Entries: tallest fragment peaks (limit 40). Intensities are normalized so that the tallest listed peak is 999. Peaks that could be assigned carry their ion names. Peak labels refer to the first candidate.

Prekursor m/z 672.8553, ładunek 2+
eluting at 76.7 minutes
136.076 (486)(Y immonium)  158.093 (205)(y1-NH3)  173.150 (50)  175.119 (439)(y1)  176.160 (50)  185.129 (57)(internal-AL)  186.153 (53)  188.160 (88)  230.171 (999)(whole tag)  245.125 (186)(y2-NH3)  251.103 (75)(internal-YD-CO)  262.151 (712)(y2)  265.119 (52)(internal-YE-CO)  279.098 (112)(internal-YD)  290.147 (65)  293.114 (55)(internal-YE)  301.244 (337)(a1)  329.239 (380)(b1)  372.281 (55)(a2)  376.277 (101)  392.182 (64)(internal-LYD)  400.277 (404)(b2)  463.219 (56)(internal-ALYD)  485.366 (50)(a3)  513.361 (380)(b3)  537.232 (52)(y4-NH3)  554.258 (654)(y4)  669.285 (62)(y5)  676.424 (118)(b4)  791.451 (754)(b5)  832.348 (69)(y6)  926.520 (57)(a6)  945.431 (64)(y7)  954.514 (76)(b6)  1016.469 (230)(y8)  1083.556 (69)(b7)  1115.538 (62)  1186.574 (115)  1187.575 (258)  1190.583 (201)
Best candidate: [TMT6plex]-VALYDYESR [high]
Modified residues: a TMT 6/10/11-plex tag on the N-terminus; Elemental formula: C58[13C]4H94N13[15N]O19; Calculated mass: 1343.6924 Da; Cleavages seen: 8 of 8; Residues the ladder does not order: none

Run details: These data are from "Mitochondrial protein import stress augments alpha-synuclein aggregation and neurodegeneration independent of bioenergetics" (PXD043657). The sample was sourced from Mus musculus. Sample details: material: spinal cord, Triton X-100 insoluble fraction; extract: 0.5% Triton X-100 insoluble fraction. The enzyme used for digestion was trypsin. Instrument | Orbitrap Fusion Lumos.